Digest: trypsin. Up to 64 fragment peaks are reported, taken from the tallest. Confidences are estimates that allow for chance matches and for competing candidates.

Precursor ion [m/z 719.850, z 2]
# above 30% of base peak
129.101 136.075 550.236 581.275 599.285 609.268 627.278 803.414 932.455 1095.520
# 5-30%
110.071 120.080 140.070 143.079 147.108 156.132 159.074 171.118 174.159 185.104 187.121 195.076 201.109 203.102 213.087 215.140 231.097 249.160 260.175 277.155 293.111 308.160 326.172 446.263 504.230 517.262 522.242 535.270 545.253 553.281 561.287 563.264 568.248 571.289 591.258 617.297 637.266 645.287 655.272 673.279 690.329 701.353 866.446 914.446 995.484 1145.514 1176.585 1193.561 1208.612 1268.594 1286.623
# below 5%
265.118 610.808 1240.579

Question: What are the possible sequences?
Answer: ETIYELEDGELK
Confidence in the match: secure
Close rivals: n/a

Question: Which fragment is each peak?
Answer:
m/z 129.10: y1-18
m/z 136.08: imm. Y
m/z 203.10: a2
m/z 213.09: b2-18
m/z 231.10: b2
m/z 326.17: b3-18
m/z 446.26: y4
m/z 561.29: y5
m/z 690.33: y6
m/z 803.41: y7
m/z 914.45: y8-18
m/z 932.46: y8
m/z 1095.52: y9
m/z 1208.61: y10

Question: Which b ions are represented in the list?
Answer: b2.

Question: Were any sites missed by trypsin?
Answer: Missed cleavages: none.

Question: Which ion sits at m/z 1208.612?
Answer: At m/z 1208.612: y10, corresponding to the last 10 residues (IYELEDGELK), charge 1+.

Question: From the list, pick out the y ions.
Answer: y4, y5, y6, y7, y8, y9 and y10.